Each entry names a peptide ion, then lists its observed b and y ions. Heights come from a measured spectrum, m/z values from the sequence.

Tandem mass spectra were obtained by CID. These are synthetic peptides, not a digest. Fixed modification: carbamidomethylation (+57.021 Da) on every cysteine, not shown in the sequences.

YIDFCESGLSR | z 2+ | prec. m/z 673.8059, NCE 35
262.151=60 <y2>
277.155=120 <b2>
375.235=20 <y3>
392.182=160 <b3>
404.685=10 <y7++>
432.257=90 <y4>
478.219=10 <y8++>
519.289=170 <y5>
535.732=40 <y9++>
539.250=70 <b4>
592.274=40 <y10++>
648.331=170 <y6>
699.281=50 <b5>
808.362=330 <y7>
828.323=90 <b6>
915.355=40 <b7>
955.430=260 <y8>
972.377=20 <b8>
1070.457=999 <y9>
1085.461=60 <b9>
1172.493=20 <b10>
1183.541=10 <y10>

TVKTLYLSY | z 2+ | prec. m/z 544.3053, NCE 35
182.081=360 <y1>
201.123=240 <b2>
269.113=799 <y2>
329.218=50 <b3>
382.197=200 <y3>
410.252=50 <b7++>
430.266=20 <b4>
444.247=20 <y7++>
453.768=310 <b8++>
658.345=30 <y5>
706.413=420 <b6>
759.392=150 <y6>
819.497=999 <b7>
887.487=849 <y7>
906.529=689 <b8>

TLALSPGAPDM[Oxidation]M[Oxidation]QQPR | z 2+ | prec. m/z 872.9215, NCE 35
272.172=30 <y2>
286.176=30 <b3>
399.260=20 <b4>
400.230=10 <y3>
486.292=90 <b5>
517.723=30 <y8++>
553.242=20 <y9++>
583.345=10 <b6>
630.279=999 <y11++>
640.366=20 <b7>
673.795=360 <y12++>
675.324=60 <y5>
711.404=200 <b8>
730.337=110 <y13++>
765.856=120 <y14++>
822.360=40 <y6>
923.483=10 <b10>
1034.439=639 <y8>
1105.476=50 <y9>
1162.498=70 <y10>
1259.551=789 <y11>
1345.613=10 <b13>
1346.583=160 <y12>
1473.671=80 <b14>

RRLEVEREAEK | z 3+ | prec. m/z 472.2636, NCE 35
278.172=999 <b4++>
381.193=666 <y6++>
392.227=666 <b6++>
534.799=333 <b8++>
634.839=666 <b10++>

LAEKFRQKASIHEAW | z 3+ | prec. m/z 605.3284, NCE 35
205.097=111 <y1>
276.134=83 <y2>
471.246=166 <y8++>
501.298=111 <b8++>
542.236=28 <y4>
580.333=28 <b10++>
613.325=55 <y10++>
636.875=55 <b11++>
686.860=139 <y11++>
705.404=333 <b12++>
742.352=28 <y6>
750.907=139 <y12++>
769.926=749 <b13++>
805.444=999 <b14++>
813.389=55 <y7>
815.428=305 <y13++>
850.947=83 <y14++>

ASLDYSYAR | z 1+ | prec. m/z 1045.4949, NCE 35
409.219=10 <y3>
496.251=20 <y4>
659.315=999 <y5>
774.342=30 <y6>
887.426=10 <y7>

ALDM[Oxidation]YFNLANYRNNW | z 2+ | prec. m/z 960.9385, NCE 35
300.155=10 <b3>
319.140=30 <y2>
433.183=60 <y3>
447.191=40 <b4>
582.781=40 <y9++>
589.284=709 <y4>
610.254=110 <b5>
737.847=10 <y11++>
744.851=50 <b12++>
752.347=689 <y5>
757.323=230 <b6>
801.872=90 <b13++>
811.364=70 <y12++>
858.894=500 <b14++>
866.390=999 <y6>
868.878=120 <y13++>
871.365=210 <b7>
925.420=30 <y14++>
937.427=819 <y7>
984.450=420 <b8>
1050.512=360 <y8>
1055.487=410 <b9>
1164.554=589 <y9>
1169.530=300 <b10>
1311.623=370 <y10>
1332.593=450 <b11>
1474.686=130 <y11>
1488.694=310 <b12>
1602.737=110 <b13>
1736.749=10 <y13>